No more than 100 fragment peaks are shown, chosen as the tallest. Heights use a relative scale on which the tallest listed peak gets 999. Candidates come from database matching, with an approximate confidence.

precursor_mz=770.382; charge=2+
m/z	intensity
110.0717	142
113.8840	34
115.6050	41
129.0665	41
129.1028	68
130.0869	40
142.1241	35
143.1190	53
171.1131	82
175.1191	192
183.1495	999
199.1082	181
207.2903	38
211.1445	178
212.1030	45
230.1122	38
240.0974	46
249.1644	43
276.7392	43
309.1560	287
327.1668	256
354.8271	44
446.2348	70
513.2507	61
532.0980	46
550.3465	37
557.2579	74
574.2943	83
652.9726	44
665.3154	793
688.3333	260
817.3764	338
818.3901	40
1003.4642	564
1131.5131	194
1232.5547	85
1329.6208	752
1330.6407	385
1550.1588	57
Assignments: y1 +R = 175.1191, y4 +AAE = 446.2348, y5 +Q = 574.2943, y6 +N = 688.3333, y7 +E = 817.3764, y8 +W = 1003.4642, y9 +Q = 1131.5131, y10 +T = 1232.5547, y11 +P = 1329.6208, y11^2 = 665.3154, b2 +PI = 211.1445, y5-NH3 = 557.2579, a2 = 183.1495, int(PT-CO) = 171.1131, int(PT) = 199.1082, int(TQ-H2O) = 212.1030, int(TQ) = 230.1122, int(PTQ-H2O) = 309.1560, int(PTQ) = 327.1668
Ranked matches:
1. PIPTQWENQAAER | firm
Modifications: none | Elemental formula: C67H102N20O22 | Backbone bonds with an ion: 9 of 12 | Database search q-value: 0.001 | Residues whose order the peaks leave open: P1-I2, A10-E12

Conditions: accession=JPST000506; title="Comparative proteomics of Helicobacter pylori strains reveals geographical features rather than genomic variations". Experimental condition: organism: Helicobacter pylori. Digested with trypsin.